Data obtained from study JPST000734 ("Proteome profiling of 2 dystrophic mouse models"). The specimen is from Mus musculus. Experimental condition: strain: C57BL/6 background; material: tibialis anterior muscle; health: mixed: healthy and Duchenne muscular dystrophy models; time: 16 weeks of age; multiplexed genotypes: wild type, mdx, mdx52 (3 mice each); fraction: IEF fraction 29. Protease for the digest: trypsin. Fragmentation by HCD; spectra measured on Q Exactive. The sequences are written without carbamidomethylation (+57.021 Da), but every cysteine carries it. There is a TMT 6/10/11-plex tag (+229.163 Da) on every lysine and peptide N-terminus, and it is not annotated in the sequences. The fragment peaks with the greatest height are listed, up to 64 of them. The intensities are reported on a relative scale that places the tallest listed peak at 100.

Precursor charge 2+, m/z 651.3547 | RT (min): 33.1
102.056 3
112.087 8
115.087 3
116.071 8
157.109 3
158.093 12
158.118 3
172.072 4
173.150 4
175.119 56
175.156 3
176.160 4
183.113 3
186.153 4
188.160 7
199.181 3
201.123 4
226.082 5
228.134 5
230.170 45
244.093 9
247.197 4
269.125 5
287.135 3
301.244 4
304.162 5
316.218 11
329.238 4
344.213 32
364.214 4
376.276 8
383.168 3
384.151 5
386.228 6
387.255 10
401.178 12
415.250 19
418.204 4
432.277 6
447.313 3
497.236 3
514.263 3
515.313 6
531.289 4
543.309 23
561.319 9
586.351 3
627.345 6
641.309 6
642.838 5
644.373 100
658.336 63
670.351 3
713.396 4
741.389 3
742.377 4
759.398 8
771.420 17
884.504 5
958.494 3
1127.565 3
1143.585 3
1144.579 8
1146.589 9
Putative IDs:
- NAQN[Deamidated]LLNER - 99%
Modified residues: deamidation on N4; Chemical formula: C51[13C]4H93N16[15N]O19; Calculated mass: 1300.6938 Da; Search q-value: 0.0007; Protein match: Nebulin (Neb, A0A571BF58); Protein positions: 4376-4384; Species: Mus musculus; Residues the ladder does not order: none
Peak labels: 175.119 is y1, 304.162 is y2, 418.204 is y3, 531.289 is y4, 644.373 is y5, 759.398 is y6, 958.494 is y8, 344.213 is b1, 415.250 is b2, 543.309 is b3, 658.336 is b4, 771.420 is b5, 884.504 is b6, 157.109 is y1-H2O, 158.093 is y1-NH3, 287.135 is y2-NH3, 401.178 is y3-NH3, 514.263 is y4-NH3, 627.345 is y5-NH3, 741.389 is y6-H2O, 742.377 is y6-NH3, 641.309 is b4-NH3, 316.218 is a1, 387.255 is a2, 515.313 is a3, 642.838 is p-NH3++, 228.134 is int LN, 244.093 is int QN[Deamidated], 102.056 is immonium E, 112.087 is immonium R-NH3, 230.170 is tag ion